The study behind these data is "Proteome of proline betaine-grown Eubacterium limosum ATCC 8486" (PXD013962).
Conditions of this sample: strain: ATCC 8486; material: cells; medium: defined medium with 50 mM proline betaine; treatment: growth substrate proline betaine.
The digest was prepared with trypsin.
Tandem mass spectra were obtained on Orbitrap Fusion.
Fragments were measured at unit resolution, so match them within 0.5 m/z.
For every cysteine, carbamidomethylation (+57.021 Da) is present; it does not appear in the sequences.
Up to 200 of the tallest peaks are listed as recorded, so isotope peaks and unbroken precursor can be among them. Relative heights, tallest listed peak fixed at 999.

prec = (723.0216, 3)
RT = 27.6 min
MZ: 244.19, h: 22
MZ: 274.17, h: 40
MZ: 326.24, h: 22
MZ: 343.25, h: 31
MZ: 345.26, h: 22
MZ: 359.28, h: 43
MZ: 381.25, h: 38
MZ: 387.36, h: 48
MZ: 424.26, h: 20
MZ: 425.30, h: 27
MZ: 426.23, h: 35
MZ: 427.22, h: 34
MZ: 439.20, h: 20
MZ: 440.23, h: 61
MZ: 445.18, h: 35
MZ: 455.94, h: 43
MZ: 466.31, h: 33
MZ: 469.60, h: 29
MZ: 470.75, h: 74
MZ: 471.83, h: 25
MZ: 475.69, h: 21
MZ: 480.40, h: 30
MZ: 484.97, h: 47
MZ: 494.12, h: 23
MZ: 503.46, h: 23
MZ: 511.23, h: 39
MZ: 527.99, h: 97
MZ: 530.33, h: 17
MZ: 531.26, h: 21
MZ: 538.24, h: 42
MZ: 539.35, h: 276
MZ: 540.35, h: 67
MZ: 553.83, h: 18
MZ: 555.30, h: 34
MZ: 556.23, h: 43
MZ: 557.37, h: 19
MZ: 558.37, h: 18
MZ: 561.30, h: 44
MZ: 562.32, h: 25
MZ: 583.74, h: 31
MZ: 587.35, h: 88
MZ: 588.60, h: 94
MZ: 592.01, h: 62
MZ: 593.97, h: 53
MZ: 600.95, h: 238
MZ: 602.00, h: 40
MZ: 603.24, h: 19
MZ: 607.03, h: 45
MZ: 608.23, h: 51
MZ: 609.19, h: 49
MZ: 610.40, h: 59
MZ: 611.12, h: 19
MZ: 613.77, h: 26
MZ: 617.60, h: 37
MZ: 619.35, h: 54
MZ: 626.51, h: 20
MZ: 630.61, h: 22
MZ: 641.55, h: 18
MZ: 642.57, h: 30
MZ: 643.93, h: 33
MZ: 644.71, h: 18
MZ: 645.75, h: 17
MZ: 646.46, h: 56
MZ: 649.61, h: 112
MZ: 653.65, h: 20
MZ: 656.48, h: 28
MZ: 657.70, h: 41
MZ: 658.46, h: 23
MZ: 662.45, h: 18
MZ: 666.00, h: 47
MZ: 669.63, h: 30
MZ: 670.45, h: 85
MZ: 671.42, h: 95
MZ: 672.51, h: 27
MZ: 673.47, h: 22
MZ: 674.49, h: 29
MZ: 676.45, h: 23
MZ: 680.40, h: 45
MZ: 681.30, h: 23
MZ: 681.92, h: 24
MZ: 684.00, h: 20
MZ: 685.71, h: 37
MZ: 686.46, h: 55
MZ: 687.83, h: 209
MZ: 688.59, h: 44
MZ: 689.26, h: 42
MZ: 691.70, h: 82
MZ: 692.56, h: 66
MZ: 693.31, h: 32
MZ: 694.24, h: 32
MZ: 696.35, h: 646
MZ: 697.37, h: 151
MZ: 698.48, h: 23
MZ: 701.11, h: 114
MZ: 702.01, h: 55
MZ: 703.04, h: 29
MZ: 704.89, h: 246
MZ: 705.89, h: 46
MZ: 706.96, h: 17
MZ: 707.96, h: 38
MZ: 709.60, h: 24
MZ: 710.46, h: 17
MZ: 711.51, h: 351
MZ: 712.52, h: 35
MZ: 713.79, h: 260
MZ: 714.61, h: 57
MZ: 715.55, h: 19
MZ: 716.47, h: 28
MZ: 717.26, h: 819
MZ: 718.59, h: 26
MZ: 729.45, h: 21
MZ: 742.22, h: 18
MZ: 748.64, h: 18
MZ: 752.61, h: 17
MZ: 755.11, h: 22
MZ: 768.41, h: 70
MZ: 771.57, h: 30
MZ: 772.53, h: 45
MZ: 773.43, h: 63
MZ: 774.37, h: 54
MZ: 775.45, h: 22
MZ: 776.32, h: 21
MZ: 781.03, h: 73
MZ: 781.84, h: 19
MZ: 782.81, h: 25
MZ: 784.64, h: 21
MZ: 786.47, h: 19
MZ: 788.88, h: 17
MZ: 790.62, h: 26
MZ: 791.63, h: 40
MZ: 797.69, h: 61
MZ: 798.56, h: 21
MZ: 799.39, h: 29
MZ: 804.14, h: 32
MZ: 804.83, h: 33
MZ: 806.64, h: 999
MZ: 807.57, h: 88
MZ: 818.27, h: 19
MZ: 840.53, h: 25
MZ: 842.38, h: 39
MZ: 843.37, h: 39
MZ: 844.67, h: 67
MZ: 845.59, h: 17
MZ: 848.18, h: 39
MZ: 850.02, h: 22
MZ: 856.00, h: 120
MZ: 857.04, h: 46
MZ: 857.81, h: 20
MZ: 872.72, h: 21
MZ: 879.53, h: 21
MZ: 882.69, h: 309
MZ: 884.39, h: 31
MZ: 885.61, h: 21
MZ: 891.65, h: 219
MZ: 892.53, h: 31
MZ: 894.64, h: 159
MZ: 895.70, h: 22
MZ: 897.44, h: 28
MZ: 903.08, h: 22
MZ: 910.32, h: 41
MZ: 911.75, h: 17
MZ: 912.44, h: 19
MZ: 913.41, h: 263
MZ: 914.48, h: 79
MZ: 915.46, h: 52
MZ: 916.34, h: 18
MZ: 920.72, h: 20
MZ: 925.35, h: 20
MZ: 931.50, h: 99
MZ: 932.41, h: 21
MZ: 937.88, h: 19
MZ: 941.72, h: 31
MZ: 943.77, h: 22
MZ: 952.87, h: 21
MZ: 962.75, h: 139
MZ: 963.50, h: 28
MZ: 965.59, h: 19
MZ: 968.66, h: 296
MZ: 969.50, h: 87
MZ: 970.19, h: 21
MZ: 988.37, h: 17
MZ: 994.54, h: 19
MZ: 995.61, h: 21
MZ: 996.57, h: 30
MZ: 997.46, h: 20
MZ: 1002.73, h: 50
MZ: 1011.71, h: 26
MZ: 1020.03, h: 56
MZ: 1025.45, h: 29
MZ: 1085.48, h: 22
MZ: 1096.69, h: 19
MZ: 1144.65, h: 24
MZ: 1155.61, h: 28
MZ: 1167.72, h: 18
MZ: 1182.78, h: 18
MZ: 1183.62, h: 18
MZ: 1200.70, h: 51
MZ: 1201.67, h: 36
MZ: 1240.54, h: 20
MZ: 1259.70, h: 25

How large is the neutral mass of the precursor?
Computed: 2166.043 Da. Method: (m/z − 1.00728) × 3.

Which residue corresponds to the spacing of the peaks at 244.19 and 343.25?
With a residue mass of 99.07, valine (V) matches the gap of 99.06.

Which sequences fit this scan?
QDVNVWQNEGSHSVLEVAR
Confidence: confident, 99%
Could also be: none

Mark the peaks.
345.26,y3
587.35,y5
686.46,y6
773.43,y7
527.99,y10²⁺
649.61,y12²⁺
713.79,y13²⁺
806.64,y14²⁺
856.00,y15²⁺
913.41,y16²⁺
962.75,y17²⁺
244.19,b2
343.25,b3
556.23,b5
539.35,b5-NH3
717.26,p-H2O³⁺
540.35,b5-NH3 M+1
557.37,b5 M+1

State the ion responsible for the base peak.
The signal at m/z 806.64 is annotated y14²⁺: the last 14 residues (WQNEGSHSVLEVAR), charge 2+.

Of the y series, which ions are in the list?
y3, y5, y6, y7, y10, y12, y13, y14, y15, y16 and y17.

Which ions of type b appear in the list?
b2, b3 and b5.

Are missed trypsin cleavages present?
Missed cleavages: none.